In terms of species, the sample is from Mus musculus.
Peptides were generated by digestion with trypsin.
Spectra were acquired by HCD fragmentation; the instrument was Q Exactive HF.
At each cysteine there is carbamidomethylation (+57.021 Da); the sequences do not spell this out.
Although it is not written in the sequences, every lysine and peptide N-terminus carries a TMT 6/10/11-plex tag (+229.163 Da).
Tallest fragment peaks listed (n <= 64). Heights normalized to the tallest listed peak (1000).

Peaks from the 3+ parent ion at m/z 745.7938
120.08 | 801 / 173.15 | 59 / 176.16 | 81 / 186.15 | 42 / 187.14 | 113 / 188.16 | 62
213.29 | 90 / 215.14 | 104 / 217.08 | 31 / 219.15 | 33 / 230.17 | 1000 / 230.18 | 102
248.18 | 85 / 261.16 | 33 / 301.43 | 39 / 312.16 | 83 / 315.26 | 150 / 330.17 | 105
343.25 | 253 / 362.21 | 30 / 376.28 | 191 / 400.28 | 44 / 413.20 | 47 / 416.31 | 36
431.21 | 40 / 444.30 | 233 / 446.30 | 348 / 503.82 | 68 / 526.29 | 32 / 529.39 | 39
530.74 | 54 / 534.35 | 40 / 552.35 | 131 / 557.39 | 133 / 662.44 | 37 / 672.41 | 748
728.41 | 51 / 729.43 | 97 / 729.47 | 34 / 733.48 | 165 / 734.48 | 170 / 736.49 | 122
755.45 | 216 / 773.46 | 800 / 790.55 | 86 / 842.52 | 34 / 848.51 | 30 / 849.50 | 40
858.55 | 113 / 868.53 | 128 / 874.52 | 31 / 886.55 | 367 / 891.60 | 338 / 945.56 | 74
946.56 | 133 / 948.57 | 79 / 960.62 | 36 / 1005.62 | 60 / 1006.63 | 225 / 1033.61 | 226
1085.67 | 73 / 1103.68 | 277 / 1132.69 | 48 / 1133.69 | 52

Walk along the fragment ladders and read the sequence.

Precursor at m/z 745.7938 and 3+, hence neutral mass 2234.360 Da.

y-ion series, C-terminus onward, starting at 19.018 (water plus a proton):
y1 376.28: +357.26 = K(+229.16)
y3 790.55: +414.27 = a gap that could be G + K(+229.16)
y4 891.60: +101.05 = T
y5 1006.63: +115.03 = possibly D
y6 1103.68: +97.05 = P
Intact peptide (MH+) less the final y ion: 1131.69 = a gap, left open

From a start of one proton (1.007), the b ions read from the N-terminal end:
b1 343.25: +342.24 = L/I with the terminal +229.16
b2 444.30: +101.05 = T
b3 557.39: +113.09 = L/I
b4 672.41: +115.02 = D
b5 773.46: +101.05 = T
b6 886.55: +113.09 = L/I
b7 1033.61: +147.06 = F
b8 1132.69: +99.08 = V

Result: LTLDTLFVP<115.03>T<414.27>K, incomplete where a mass is shown. I and L are not distinguished.

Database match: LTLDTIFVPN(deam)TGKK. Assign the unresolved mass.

- N(deam): calculated 115.027, observed 115.03
- GK(tmt): calculated 414.279, observed 414.27
Whole peptide: calculated 2234.349 Da, measured 2234.360.

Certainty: confident
Annotated peaks: [(120.08, "imm F"), (187.14, "internal TL-28"), (215.14, "internal TL"), (217.08, "internal DT"), (230.17, "whole tag"), (261.16, "internal IF"), (312.16, "internal VPN(deam)"), (315.26, "a1"), (330.17, "internal TLD"), (343.25, "b1"), (362.21, "internal TIF"), (376.28, "y1"), (413.20, "internal VPN(deam)T"), (416.31, "a2"), (431.21, "internal TLDT"), (444.30, "b2"), (446.30, "y4(2+)"), (503.82, "y5(2+)"), (529.39, "a3"), (552.35, "y6(2+)"), (557.39, "b3"), (672.41, "b4"), (728.41, "internal PN(deam)TGK"), (755.45, "b5-18"), (773.46, "b5"), (790.55, "y3"), (858.55, "a6"), (868.53, "b6-18"), (886.55, "b6"), (891.60, "y4"), (1005.62, "a7"), (1006.63, "y5"), (1033.61, "b7"), (1085.67, "y6-18"), (1103.68, "y6"), (1132.69, "b8"), (1133.69, "b8 isotope")]